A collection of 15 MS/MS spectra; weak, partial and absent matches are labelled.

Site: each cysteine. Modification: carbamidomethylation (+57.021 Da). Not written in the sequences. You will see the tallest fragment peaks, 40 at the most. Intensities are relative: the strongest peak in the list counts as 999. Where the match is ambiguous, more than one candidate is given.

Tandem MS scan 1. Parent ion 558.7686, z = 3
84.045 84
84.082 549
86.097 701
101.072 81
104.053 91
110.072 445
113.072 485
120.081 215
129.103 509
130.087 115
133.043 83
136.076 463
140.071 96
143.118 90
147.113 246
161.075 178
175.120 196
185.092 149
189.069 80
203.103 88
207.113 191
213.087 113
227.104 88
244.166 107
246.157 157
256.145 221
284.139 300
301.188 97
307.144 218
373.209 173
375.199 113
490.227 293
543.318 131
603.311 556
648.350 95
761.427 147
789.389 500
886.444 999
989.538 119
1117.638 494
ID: no peptide assigned
Observed mass: 1673.284 Da

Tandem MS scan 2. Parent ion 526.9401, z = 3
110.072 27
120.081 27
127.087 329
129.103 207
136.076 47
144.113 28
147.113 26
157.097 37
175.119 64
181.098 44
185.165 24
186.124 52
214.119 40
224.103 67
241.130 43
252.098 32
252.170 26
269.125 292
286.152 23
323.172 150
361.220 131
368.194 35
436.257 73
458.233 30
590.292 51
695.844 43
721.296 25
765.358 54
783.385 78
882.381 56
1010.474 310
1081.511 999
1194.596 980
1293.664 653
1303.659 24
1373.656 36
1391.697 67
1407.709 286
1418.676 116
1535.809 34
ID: no peptide assigned
Observed mass: 1577.798 Da

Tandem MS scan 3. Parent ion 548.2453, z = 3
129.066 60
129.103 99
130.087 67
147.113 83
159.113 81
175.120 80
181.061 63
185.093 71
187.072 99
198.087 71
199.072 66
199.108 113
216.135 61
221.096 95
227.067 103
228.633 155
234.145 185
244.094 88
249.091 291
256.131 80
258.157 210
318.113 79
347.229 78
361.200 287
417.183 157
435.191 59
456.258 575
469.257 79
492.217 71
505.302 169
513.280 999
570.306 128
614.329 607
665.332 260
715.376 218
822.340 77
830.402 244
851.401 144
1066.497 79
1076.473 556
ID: unassigned
Observed mass: 1641.714 Da

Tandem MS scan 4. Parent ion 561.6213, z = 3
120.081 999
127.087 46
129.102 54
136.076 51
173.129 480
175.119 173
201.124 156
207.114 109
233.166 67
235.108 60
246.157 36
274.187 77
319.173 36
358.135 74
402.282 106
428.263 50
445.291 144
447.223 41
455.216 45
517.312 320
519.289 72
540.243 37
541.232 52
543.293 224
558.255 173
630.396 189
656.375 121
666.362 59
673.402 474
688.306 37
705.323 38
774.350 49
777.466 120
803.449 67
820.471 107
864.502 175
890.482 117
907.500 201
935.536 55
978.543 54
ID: no confident match
Observed mass: 1681.842 Da

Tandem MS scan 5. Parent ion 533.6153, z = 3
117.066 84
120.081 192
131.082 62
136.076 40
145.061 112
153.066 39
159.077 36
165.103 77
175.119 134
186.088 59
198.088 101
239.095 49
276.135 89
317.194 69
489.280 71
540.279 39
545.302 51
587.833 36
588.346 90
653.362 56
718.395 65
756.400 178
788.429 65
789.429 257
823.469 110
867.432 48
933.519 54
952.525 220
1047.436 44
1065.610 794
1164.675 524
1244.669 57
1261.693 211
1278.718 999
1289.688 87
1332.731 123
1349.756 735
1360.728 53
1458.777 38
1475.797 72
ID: none found
Observed mass: 1597.824 Da

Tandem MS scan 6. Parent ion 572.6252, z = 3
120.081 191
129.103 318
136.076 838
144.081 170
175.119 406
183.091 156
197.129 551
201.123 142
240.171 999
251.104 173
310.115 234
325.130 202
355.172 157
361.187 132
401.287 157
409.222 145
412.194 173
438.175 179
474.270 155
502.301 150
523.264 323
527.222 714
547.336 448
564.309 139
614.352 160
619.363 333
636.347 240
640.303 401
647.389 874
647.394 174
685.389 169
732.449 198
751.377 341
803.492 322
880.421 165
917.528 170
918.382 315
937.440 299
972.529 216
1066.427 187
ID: not identified
Observed mass: 1714.854 Da

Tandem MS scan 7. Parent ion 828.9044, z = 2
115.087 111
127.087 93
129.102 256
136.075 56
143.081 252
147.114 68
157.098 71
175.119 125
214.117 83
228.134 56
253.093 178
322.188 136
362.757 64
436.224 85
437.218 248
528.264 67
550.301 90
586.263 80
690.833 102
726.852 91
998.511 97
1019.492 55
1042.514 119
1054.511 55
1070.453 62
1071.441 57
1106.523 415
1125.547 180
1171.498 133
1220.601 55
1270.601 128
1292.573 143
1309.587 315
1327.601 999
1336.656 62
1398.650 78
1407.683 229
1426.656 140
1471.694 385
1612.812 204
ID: not identified
Observed mass: 1655.794 Da

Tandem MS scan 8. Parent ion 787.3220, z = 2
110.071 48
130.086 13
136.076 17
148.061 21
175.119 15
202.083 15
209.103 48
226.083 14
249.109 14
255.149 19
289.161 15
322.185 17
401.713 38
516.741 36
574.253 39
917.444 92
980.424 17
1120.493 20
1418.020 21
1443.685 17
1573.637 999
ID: none found
Observed mass: 1572.629 Da

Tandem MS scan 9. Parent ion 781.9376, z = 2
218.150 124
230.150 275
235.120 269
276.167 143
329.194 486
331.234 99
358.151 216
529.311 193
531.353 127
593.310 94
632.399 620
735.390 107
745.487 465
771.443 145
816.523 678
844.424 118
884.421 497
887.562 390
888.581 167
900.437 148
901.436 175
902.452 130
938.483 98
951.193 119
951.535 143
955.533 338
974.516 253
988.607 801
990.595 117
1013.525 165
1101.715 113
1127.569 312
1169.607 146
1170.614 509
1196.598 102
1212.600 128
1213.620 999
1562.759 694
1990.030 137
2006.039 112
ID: unassigned
Observed mass: 1561.861 Da

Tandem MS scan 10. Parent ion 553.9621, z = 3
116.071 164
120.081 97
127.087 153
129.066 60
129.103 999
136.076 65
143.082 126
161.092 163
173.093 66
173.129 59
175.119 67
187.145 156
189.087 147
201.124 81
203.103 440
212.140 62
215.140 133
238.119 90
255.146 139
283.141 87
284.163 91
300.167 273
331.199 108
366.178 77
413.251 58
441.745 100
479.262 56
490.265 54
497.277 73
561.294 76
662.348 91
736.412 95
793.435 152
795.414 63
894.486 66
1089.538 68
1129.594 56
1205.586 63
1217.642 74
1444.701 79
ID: unknown
Observed mass: 1658.864 Da

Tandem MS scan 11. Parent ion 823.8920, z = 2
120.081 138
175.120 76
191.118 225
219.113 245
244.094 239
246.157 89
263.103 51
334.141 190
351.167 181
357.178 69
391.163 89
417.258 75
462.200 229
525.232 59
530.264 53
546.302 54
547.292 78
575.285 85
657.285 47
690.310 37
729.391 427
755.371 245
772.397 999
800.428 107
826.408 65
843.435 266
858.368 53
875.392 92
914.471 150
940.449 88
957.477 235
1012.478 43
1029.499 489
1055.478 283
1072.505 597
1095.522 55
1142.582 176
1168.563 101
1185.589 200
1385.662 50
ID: unassigned
Observed mass: 1645.769 Da

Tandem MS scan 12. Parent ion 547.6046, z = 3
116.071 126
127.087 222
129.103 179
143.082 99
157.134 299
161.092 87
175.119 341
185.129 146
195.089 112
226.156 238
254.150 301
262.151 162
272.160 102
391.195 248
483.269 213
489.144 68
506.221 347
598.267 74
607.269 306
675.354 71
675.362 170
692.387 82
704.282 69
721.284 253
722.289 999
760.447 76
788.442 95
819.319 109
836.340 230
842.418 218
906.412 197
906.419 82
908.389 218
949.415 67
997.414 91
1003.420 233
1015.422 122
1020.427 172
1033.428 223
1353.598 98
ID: no peptide assigned
Observed mass: 1639.792 Da

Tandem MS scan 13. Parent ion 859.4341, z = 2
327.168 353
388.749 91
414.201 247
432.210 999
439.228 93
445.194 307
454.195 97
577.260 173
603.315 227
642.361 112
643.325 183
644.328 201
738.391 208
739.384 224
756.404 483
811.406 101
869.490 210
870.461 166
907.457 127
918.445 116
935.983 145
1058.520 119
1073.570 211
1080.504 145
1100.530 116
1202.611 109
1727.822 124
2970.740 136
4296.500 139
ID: no reliable match
Observed mass: 1716.854 Da

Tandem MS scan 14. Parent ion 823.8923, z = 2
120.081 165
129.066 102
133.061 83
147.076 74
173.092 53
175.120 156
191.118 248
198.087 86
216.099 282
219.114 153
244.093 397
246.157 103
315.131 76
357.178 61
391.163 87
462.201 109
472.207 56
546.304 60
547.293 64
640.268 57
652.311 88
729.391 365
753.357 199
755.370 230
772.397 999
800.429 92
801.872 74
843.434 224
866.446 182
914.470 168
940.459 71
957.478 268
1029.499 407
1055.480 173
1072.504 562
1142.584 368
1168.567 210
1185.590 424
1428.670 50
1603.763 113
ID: none found
Observed mass: 1645.770 Da

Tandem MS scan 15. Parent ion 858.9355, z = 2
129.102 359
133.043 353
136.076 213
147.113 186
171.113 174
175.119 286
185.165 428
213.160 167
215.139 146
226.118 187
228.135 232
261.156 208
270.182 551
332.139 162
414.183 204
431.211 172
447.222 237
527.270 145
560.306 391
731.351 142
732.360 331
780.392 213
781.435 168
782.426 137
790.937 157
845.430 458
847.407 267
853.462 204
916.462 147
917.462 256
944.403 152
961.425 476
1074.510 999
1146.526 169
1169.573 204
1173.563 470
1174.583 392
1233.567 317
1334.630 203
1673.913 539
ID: unknown
Observed mass: 1715.856 Da

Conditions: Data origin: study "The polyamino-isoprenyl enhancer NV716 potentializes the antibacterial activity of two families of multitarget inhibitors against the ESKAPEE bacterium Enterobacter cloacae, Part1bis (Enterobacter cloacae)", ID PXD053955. Source organism: Enterobacter cloacae. The proteins were cleaved with trypsin. What were the spectra measured on? Q Exactive Plus. Fragments with a clear isotope pattern were recalculated as singly charged ions.